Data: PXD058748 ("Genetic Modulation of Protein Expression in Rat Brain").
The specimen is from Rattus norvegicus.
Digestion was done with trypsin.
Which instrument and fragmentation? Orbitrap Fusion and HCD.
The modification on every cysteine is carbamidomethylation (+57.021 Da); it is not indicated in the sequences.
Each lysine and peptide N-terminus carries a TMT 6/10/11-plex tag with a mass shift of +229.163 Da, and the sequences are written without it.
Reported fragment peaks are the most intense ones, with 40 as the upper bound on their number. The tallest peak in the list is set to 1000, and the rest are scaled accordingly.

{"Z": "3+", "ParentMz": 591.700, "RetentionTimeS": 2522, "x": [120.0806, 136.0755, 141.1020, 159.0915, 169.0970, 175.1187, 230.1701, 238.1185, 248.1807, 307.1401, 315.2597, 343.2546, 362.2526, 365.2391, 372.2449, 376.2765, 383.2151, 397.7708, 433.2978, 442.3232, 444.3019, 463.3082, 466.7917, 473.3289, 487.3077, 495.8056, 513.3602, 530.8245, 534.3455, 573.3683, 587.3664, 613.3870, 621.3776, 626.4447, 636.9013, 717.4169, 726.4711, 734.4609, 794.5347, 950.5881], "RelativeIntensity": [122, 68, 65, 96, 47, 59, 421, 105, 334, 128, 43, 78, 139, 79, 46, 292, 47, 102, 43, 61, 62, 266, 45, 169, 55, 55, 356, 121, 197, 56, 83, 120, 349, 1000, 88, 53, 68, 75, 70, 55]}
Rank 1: IVALPASSALSASK
How sure: firm
Competing matches: n/a
Modified residues: only the fixed ones
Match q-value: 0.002
Taxon: Rattus norvegicus
Order not shown by the fragments: P5-A6, S7-A9
Peaks accounted for:
y1	376.2765
y2	463.3082
y3	534.3455
y4	621.3776
y5	734.4609
b1	343.2546
b2	442.3232
b3	513.3602
b4	626.4447
b6	794.5347
b8-H2O	950.5881
a1	315.2597
int(PA-CO)	141.1020
int(PA)	169.0970
cleaved tag	230.1701